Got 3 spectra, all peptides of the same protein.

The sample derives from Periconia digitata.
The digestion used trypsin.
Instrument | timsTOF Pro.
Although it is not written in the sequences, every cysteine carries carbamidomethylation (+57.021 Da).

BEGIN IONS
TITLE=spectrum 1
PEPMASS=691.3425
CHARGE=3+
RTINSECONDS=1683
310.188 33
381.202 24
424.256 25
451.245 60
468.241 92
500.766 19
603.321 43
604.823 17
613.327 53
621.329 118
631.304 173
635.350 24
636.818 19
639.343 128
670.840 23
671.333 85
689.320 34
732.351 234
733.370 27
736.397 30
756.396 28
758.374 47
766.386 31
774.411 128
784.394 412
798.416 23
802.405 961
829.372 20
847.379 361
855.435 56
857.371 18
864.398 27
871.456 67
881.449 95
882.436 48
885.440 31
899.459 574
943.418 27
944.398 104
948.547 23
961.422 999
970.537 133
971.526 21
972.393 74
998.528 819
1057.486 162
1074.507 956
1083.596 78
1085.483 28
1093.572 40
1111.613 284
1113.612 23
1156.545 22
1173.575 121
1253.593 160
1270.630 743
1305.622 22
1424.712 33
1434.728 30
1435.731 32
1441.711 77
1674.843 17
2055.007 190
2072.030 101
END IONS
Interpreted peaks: 310.188 [a3]; 424.256 [internal PVLN]; 468.241 [y4]; 604.823 [b11-NH3(2+)]; 613.327 [b11(2+)]; 621.329 [b6-H2O]; 631.304 [y5]; 639.343 [b6]; 670.840 [b12(2+)]; 732.351 [y6]; 774.411 [a7]; 784.394 [b7-H2O]; 802.405 [b7]; 829.372 [y7-H2O]; 847.379 [y7]; 881.449 [b8-H2O]; 899.459 [b8]; 943.418 [y8-H2O]; 944.398 [y8-NH3]; 961.422 [y8]; 970.537 [a9]; 998.528 [b9]; 1057.486 [y9-NH3]; 1074.507 [y9]; 1111.613 [b10]; 1156.545 [y10-NH3]; 1173.575 [y10]; 1253.593 [y11-NH3]; 1270.630 [y11]; 1424.712 [b13-NH3]; 1441.711 [b13]; 2072.030 [precursor]
Suggested sequence: LSHLSTYPVLNDTYSAYK
Confidence: 99%

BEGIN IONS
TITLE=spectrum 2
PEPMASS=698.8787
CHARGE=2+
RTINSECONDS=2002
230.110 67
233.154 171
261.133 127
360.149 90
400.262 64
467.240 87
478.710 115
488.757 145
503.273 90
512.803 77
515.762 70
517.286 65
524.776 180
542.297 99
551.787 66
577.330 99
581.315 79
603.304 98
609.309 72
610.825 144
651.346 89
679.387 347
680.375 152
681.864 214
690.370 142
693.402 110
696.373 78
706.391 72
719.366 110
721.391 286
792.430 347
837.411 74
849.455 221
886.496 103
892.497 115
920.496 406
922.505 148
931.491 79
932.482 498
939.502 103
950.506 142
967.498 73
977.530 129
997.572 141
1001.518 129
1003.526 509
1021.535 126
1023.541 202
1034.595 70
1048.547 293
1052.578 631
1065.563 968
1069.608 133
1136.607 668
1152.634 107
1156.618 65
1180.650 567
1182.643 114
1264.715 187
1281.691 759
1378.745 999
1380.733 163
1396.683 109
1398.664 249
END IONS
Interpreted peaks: 524.776 [y9-NH3(2+)]; 603.304 [y5-H2O]; 679.387 [b6]; 690.370 [precursor-NH3(2+)]; 837.411 [y7-H2O]; 939.502 [b8]; 950.506 [y8-H2O]; 1048.547 [y9-NH3]; 1052.578 [b9]; 1065.563 [y9]; 1136.607 [y10]; 1180.650 [b10]; 1281.691 [b11]
Suggested sequence: FIAPLHPYLQTP
Confidence: 99%

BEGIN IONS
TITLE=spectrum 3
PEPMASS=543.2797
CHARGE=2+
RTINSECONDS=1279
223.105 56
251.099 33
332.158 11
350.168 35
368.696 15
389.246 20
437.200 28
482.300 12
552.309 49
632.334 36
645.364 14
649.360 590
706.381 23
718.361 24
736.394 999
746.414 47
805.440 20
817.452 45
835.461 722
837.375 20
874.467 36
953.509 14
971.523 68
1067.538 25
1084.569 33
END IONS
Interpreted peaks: 223.105 [a2]; 251.099 [b2]; 332.158 [b3-H2O]; 350.168 [b3]; 368.696 [y6(2+)]; 389.246 [y3]; 437.200 [b4]; 552.309 [y4]; 632.334 [y5-NH3]; 649.360 [y5]; 736.394 [y6]; 817.452 [y7-H2O]; 835.461 [y7]
Suggested sequence: SYVSPYLTR
Confidence: 99%

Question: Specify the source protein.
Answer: CAP20-like protein (PDIGIT_LOCUS8501, A0A9W4XNX9).

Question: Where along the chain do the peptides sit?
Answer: LSHLSTYPVLNDTYSAYK (28-45), FIAPLHPYLQTP (64-75), SYVSPYLTR (77-85).

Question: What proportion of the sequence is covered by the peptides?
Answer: Covered: 39 of 188 residues = 21%.